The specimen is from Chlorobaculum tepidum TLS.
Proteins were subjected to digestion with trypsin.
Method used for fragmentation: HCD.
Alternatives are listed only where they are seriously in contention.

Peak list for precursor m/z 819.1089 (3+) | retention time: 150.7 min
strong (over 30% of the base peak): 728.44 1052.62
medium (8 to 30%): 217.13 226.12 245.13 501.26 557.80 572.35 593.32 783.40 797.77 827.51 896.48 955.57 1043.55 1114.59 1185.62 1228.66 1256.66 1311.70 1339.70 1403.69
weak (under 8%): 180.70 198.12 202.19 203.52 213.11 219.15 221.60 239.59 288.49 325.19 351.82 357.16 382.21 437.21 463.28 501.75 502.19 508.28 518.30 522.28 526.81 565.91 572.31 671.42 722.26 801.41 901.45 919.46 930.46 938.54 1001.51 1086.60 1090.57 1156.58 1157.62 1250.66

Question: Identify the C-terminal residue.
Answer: The residue is arginine (R).

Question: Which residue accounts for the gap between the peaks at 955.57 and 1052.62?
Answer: The difference is 97.05, which corresponds to proline (P), residue mass 97.05.

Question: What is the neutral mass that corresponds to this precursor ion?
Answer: 2454.305 Da. Working: subtract the proton mass 1.00728 from the m/z, then multiply by 3.

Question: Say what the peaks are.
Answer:
- internal PQ-CO, 198.12
- internal PQ, 226.12
- internal PQV, 325.19
- internal PQVG, 382.21
- y_10-NH3^2, 518.30
- b_9^2, 522.28
- y_10^2, 526.81
- b_10^2, 557.80
- y_5, 572.35
- b_11^2, 593.32
- y_6, 671.42
- y_7, 728.44
- b_7, 783.40
- parent-CH4SO^3, 797.77
- y_8, 827.51
- b_8, 896.48
- y_9-NH3, 938.54
- y_9, 955.57
- b_9, 1043.55
- y_10, 1052.62
- a_10, 1086.60
- b_10, 1114.59
- b_11, 1185.62
- a_12, 1228.66
- b_12, 1256.66
- b_13-CH4SO, 1339.70
- b_13, 1403.69

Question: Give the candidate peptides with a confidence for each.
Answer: AITERPDLFAAAM(ox)PQVGVLNAVR (high)

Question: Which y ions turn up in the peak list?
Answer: y5, y6, y7, y8, y9 and y10.

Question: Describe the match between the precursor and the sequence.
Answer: -0.2 ppm, based on a calculated m/z of 819.1090.

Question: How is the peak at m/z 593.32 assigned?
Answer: The ion b_11^2 accounts for m/z 593.32: the first 11 residues (AITERPDLFAA), charge 2+.